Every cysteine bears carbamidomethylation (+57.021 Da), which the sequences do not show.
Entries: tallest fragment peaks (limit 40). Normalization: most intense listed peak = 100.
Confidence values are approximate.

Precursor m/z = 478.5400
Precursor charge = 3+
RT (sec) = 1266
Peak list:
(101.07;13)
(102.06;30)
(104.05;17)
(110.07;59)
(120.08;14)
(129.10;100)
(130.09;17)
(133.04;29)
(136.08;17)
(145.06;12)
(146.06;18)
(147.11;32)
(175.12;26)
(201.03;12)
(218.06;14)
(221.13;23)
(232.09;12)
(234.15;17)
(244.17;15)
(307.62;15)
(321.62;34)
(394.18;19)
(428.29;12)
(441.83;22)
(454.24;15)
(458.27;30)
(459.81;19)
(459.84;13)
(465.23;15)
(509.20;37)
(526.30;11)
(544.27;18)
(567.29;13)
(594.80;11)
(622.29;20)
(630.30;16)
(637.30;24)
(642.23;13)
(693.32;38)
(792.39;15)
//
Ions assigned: 147.11 [y1] | 234.15 [y2] | 394.18 [y3] | 509.20 [y4] | 622.29 [y5] | 693.32 [y6] | 792.39 [y7] | 465.23 [y8++] | 544.27 [y10++] | 637.30 [y12++] | 218.06 [b2] | 642.23 [b6] | 321.62 [b6++] | 129.10 [y1-H2O] | 130.09 [y1-NH3] | 133.04 [a1] | 102.06 [imm. E] | 110.07 [imm. H]
Best match: CGETGHVAIN[+0.9840]CSK (fairly high, 90%)
PTMs: deamidation on N10 | Molecular formula: C56H92N18O22S2 | Monoisotopic mass: 1432.6075 Da | Error: -6.5 ppm | Backbone bonds with an ion: 11 of 12 | Protein match: CCHC-type zinc finger nucleic acid binding protein (CNBP, P62633) | Protein positions: 140-152 | Protein's organism: Homo sapiens | Measured neutral mass: 1432.598 Da

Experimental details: The sample was taken from Homo sapiens. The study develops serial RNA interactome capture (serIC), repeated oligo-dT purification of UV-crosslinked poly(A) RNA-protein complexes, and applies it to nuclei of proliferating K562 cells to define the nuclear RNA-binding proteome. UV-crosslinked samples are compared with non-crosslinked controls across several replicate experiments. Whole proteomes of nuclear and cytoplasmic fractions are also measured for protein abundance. Conditions of this sample: strain: K562; material: cytoplasmic fraction; extract: total protein; method: nanoLC-MS/MS Q Exactive Plus, data-dependent. The digesting enzyme was trypsin. Dissociation method: HCD.